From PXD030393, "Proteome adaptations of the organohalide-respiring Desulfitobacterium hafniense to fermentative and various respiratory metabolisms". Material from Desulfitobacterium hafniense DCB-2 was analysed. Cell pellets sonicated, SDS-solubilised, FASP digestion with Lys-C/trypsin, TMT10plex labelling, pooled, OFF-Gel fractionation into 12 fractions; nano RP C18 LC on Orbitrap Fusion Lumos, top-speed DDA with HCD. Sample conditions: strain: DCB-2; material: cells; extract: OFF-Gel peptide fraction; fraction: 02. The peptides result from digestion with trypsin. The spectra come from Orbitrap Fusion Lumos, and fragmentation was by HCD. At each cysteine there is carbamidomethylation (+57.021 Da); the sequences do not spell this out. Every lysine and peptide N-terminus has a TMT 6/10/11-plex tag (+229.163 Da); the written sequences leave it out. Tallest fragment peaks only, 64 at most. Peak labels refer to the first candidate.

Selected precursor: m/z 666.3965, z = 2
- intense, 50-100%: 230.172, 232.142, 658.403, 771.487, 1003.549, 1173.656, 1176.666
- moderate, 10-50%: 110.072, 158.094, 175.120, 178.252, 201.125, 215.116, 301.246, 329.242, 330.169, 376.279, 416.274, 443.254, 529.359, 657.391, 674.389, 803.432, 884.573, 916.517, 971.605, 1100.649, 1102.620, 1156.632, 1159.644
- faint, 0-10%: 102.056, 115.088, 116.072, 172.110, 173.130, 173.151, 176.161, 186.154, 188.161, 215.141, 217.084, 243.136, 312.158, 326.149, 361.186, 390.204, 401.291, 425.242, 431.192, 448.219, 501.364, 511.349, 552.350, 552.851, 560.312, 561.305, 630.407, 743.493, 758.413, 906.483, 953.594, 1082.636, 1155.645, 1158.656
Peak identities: tag ion = 230.172; b4 = 658.403; y9 = 1003.549; b5 = 771.487; y2 = 232.142; a1 = 301.246; b1 = 329.242; y1 = 175.120; y6 = 674.389; b6 = 884.573; int. SLE = 330.169; b2 = 416.274; y1-NH3 = 158.094; b3 = 529.359; y2-NH3 = 215.116; b7 = 971.605; int. SLEL = 443.254; y7 = 803.432; y8 = 916.517; int. SL = 201.125; precursor-H2O 2+ = 657.391; b8 = 1100.649; y4 = 448.219; y5 = 561.305; b7-H2O = 953.594; int. LE = 243.136; int. SL-CO = 173.130; a4 = 630.407; y4-NH3 = 431.192; a3 = 501.364; b8-H2O = 1082.636; a5 = 743.493; imm(E) = 102.056; y3 = 361.186; int. SE = 217.084; int. SLE-H2O = 312.158; int. LE-CO = 215.141; b3-H2O = 511.349
Call: VSLELLSEGR
How sure: near certain
PTMs: only the fixed ones
Formula: C55[13C]4H103N14[15N]O19
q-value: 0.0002
From protein: Electron transfer flavoprotein alpha/beta-subunit (Dhaf_4534, B8FWN7)
Location: 19-28
Measured neutral mass: 1330.778 Da
Order taken from the database: none